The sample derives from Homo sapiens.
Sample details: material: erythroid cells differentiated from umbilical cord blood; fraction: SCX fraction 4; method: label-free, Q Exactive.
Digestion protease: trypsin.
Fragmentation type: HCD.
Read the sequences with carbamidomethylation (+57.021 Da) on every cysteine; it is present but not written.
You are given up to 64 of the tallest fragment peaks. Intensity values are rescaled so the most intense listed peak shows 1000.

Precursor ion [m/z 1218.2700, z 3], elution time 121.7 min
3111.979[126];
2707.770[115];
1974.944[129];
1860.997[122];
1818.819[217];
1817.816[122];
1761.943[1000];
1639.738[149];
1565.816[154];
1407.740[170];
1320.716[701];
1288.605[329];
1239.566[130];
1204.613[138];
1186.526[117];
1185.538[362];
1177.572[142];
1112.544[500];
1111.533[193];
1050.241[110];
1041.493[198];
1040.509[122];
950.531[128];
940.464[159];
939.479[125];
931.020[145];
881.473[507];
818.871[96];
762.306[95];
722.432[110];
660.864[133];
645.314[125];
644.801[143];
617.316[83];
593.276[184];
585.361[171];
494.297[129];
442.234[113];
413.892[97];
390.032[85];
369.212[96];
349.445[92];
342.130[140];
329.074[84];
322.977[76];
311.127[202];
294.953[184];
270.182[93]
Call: GAGFNQNN[+0.9840]GAGSENFGLGVVPVSASPSSVEVHPVLEK
Match confidence: speculative, 30%
Other contenders: GAGFNQN[+0.9840]NGAGSENFGLGVVPVSASPSSVEVHPVLEK [speculative, 5%]; GAGFN[+0.9840]QNNGAGSENFGLGVVPVSASPSSVEVHPVLEK [speculative, 5%]; GAGFNQNNGAGSEN[+0.9840]FGLGVVPVSASPSSVEVHPVLEK [speculative, 5%]
Positional isomers that this scan does not fully resolve.
Measured neutral mass: 3651.788 Da
Assignments (top candidate):
3111.979[126] <unknown>;
2707.770[115] <unknown>;
1974.944[129] <unknown>;
1860.997[122] <y18>;
1818.819[217] <unknown>;
1817.816[122] <unknown>;
1761.943[1000] <y17>;
1639.738[149] <unknown>;
1565.816[154] <y15>;
1407.740[170] <y13>;
1320.716[701] <y12>;
1288.605[329] <unknown>;
1239.566[130] <unknown>;
1204.613[138] <unknown>;
1186.526[117] <unknown>;
1185.538[362] <unknown>;
1177.572[142] <unknown>;
1112.544[500] <unknown>;
1111.533[193] <unknown>;
1050.241[110] <unknown>;
1041.493[198] <unknown>;
1040.509[122] <unknown>;
950.531[128] <y8>;
940.464[159] <unknown>;
939.479[125] <unknown>;
931.020[145] <unknown>;
881.473[507] <y17 2+>;
818.871[96] <unknown>;
762.306[95] <unknown>;
722.432[110] <unknown>;
660.864[133] <y12 2+>;
645.314[125] <unknown>;
644.801[143] <unknown>;
617.316[83] <unknown>;
593.276[184] <unknown>;
585.361[171] <y5>;
494.297[129] <unknown>;
442.234[113] <unknown>;
413.892[97] <unknown>;
390.032[85] <unknown>;
369.212[96] <unknown>;
349.445[92] <unknown>;
342.130[140] <unknown>;
329.074[84] <unknown>;
322.977[76] <unknown>;
311.127[202] <unknown>;
294.953[184] <unknown>;
270.182[93] <internal LGV>